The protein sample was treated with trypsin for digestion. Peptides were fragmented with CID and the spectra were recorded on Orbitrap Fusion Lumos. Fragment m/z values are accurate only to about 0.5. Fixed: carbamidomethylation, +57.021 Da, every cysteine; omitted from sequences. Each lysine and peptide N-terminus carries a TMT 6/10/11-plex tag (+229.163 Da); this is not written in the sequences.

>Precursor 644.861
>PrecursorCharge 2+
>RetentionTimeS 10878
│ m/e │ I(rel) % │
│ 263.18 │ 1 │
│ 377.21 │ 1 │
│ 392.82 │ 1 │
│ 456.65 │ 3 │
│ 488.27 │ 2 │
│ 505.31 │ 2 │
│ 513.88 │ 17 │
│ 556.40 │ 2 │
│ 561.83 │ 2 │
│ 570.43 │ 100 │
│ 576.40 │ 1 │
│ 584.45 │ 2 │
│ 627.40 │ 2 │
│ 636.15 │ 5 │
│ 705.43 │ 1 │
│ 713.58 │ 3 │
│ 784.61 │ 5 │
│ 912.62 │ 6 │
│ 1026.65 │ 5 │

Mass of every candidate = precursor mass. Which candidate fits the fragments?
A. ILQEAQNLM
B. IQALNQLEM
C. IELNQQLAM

ILQEAQNLM, candidate A.

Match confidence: very high, 99%
Fragment matches:
263.18  y(2)
377.21  y(3)
488.27  y(4)-NH3
505.31  y(4)
513.88  b(7)++
556.40  a(3)
584.45  b(3)
636.15  p-H2O++
713.58  b(4)
784.61  b(5)
912.62  b(6)
1026.65  b(7)